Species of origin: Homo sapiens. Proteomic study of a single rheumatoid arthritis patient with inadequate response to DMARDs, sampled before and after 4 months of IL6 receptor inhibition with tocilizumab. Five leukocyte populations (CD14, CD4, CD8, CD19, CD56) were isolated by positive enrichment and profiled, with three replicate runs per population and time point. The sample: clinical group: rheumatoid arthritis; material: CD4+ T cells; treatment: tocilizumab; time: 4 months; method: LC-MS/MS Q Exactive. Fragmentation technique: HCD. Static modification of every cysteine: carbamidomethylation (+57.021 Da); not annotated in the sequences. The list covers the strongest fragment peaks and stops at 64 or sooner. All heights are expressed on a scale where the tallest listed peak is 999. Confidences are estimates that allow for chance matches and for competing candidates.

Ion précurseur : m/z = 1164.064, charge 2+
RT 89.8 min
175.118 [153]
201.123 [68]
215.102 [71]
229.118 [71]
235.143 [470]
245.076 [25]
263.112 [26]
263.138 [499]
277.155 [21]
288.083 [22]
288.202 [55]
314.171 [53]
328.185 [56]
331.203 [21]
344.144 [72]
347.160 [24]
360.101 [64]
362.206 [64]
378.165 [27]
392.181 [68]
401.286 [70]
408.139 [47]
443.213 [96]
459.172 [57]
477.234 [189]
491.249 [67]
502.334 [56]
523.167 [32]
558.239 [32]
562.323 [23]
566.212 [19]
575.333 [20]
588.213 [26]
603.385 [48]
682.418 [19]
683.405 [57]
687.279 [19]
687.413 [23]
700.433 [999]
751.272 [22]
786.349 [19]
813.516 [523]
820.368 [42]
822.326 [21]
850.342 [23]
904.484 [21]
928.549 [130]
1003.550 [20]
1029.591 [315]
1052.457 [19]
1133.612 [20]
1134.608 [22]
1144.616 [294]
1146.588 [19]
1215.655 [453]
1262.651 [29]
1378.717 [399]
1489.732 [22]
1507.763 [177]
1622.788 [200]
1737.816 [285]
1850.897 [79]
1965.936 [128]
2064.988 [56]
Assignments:
| m/z | ion |
|---|---|
| 175.118 | y1 +R |
| 288.202 | y2 +I |
| 401.286 | y3 +L |
| 502.334 | y4 +T |
| 603.385 | y5 +T |
| 700.433 | y6 +P |
| 813.516 | y7 +I |
| 928.549 | y8 +D |
| 1029.591 | y9 +T |
| 1144.616 | y10 +D |
| 1215.655 | y11 +A |
| 1378.717 | y12 +Y |
| 1507.763 | y13 +E |
| 1622.788 | y14 +D |
| 1737.816 | y15 +D |
| 1850.897 | y16 +L |
| 1965.936 | y17 +D |
| 2064.988 | y18 +V |
| 263.138 | b2 +YV |
| 362.206 | b3 +V |
| 477.234 | b4 +D |
| 820.368 | b7 +LDD |
| 682.418 | y6-H2O |
| 683.405 | y6-NH3 |
| 235.143 | a2 |
| 201.123 | internal DL-CO |
| 215.102 | internal VD |
| 229.118 | internal DL |
| 245.076 | internal DE |
| 314.171 | internal VVD |
| 328.185 | internal VDL |
| 344.144 | internal DLD |
| 360.101 | internal DDE |
| 408.139 | internal DEY |
| 443.213 | internal VDLD |
| 459.172 | internal DLDD |
| 523.167 | internal DDEY |
Best hit: YVVDLDDEYADTDIPTTLIR
Confidence: near certain, 99%
Modified residues: none
Molecular formula: C103H159N23O38
Explained intensity: 90%
Protein: Protein Red (IK, Q13123)
Position in protein: 239-258
Protein's organism: Homo sapiens
Precursor neutral mass: 2326.113 Da
Order not fixed by the main ion series: Y1-V2